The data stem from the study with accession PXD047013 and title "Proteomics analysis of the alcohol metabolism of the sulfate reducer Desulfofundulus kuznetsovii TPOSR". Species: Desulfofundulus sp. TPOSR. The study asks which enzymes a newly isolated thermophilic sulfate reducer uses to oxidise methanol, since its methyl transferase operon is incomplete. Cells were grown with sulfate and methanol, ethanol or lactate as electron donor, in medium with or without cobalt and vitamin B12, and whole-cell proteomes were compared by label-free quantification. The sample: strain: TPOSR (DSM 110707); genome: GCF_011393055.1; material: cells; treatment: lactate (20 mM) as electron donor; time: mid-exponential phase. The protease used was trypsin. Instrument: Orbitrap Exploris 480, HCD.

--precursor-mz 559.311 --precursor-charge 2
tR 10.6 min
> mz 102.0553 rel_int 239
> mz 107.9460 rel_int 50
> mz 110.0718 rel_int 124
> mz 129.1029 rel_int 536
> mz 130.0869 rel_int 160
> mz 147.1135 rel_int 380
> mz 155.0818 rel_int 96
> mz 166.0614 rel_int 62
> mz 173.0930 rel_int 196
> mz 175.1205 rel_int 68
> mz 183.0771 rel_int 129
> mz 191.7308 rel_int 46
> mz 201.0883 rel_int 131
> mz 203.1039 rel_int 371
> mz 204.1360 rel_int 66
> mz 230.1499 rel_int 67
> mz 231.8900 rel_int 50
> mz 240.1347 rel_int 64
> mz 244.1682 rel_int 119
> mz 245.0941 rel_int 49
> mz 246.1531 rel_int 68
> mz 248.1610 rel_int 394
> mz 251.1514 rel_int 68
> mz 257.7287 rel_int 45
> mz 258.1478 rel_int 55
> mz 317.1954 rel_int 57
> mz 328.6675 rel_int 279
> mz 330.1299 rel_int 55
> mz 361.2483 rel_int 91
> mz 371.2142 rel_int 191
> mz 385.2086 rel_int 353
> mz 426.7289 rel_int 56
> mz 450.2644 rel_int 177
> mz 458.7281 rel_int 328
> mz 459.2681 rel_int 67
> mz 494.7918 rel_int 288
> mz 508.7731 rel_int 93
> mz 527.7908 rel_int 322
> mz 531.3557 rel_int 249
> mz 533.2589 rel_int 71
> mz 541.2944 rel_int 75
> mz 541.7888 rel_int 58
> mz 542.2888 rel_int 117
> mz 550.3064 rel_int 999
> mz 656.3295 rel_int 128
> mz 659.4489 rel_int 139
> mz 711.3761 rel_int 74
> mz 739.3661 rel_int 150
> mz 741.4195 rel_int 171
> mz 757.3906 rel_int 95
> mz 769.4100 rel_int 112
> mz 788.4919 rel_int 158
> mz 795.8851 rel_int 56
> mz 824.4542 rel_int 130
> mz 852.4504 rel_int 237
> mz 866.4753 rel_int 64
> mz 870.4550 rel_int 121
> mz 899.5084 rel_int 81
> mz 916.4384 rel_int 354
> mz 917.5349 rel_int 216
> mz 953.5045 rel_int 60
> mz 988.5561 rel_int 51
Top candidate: EAEEKGLITK
Assignment confidence: 99%
Could also be: n/a
Backbone bonds with an ion: 8 of 9
Neutral mass: 1116.607 Da
Stretches of unproven order: G6-L7
Marked peaks:
> mz 102.0553 rel_int 239 ann a1
> mz 107.9460 rel_int 50 ann n/a
> mz 110.0718 rel_int 124 ann n/a
> mz 129.1029 rel_int 536 ann y1-18
> mz 130.0869 rel_int 160 ann y1-17
> mz 147.1135 rel_int 380 ann y1
> mz 155.0818 rel_int 96 ann n/a
> mz 166.0614 rel_int 62 ann n/a
> mz 173.0930 rel_int 196 ann a2
> mz 175.1205 rel_int 68 ann n/a
> mz 183.0771 rel_int 129 ann b2-18
> mz 191.7308 rel_int 46 ann n/a
> mz 201.0883 rel_int 131 ann b2
> mz 203.1039 rel_int 371 ann n/a
> mz 204.1360 rel_int 66 ann n/a
> mz 230.1499 rel_int 67 ann y2-18
> mz 231.8900 rel_int 50 ann n/a
> mz 240.1347 rel_int 64 ann internal-EK-18
> mz 244.1682 rel_int 119 ann n/a
> mz 245.0941 rel_int 49 ann n/a
> mz 246.1531 rel_int 68 ann n/a
> mz 248.1610 rel_int 394 ann y2
> mz 251.1514 rel_int 68 ann n/a
> mz 257.7287 rel_int 45 ann n/a
> mz 258.1478 rel_int 55 ann internal-EK
> mz 317.1954 rel_int 57 ann n/a
> mz 328.6675 rel_int 279 ann n/a
> mz 330.1299 rel_int 55 ann b3
> mz 361.2483 rel_int 91 ann y3
> mz 371.2142 rel_int 191 ann n/a
> mz 385.2086 rel_int 353 ann n/a
> mz 426.7289 rel_int 56 ann b8-18(2+)
> mz 450.2644 rel_int 177 ann y8-18(2+)
> mz 458.7281 rel_int 328 ann n/a
> mz 459.2681 rel_int 67 ann y8(2+)
> mz 494.7918 rel_int 288 ann y9(2+)
> mz 508.7731 rel_int 93 ann n/a
> mz 527.7908 rel_int 322 ann n/a
> mz 531.3557 rel_int 249 ann y5
> mz 533.2589 rel_int 71 ann n/a
> mz 541.2944 rel_int 75 ann n/a
> mz 541.7888 rel_int 58 ann n/a
> mz 542.2888 rel_int 117 ann n/a
> mz 550.3064 rel_int 999 ann prec-18(2+)
> mz 656.3295 rel_int 128 ann n/a
> mz 659.4489 rel_int 139 ann y6
> mz 711.3761 rel_int 74 ann n/a
> mz 739.3661 rel_int 150 ann b7-18
> mz 741.4195 rel_int 171 ann n/a
> mz 757.3906 rel_int 95 ann b7
> mz 769.4100 rel_int 112 ann n/a
> mz 788.4919 rel_int 158 ann y7
> mz 795.8851 rel_int 56 ann n/a
> mz 824.4542 rel_int 130 ann n/a
> mz 852.4504 rel_int 237 ann b8-18
> mz 866.4753 rel_int 64 ann n/a
> mz 870.4550 rel_int 121 ann b8
> mz 899.5084 rel_int 81 ann y8-18
> mz 916.4384 rel_int 354 ann n/a
> mz 917.5349 rel_int 216 ann y8
> mz 953.5045 rel_int 60 ann b9-18
> mz 988.5561 rel_int 51 ann y9